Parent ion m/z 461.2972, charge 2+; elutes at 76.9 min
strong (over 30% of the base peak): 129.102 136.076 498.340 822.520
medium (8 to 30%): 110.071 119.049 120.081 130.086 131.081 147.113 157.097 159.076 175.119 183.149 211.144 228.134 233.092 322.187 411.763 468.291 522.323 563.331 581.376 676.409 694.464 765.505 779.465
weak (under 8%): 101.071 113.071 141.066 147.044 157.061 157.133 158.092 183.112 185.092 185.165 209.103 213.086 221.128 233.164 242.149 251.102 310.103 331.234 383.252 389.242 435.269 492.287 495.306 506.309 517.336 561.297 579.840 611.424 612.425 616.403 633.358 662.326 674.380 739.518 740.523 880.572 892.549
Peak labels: 110.071 immonium H; 129.102 a2; 130.086 y1-NH3; 147.113 y1; 157.097 b2; 228.134 b3; 242.149 internal GAL; 322.187 internal LHA; 331.234 y3; 383.252 y7++; 411.763 y8++; 435.269 internal ALLH; 468.291 y4; 581.376 y5; 694.464 y6; 822.520 y8
Sequence: VGALLHALK 0.99
Mods: none
Mass error: -1.0 ppm
Intensity explained: 33%
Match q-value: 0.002
Organism: Mus musculus
Cleavage: one end was not made by the enzyme
Residues whose order the peaks leave open: A7-L8

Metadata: The material is from Mus musculus. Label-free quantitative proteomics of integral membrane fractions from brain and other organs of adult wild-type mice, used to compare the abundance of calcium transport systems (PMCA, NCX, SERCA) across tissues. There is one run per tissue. Experimental condition: genotype: wild type; material: lung; extract: integral membrane fraction (carbonate-extracted); time: adult. The protease used was trypsin.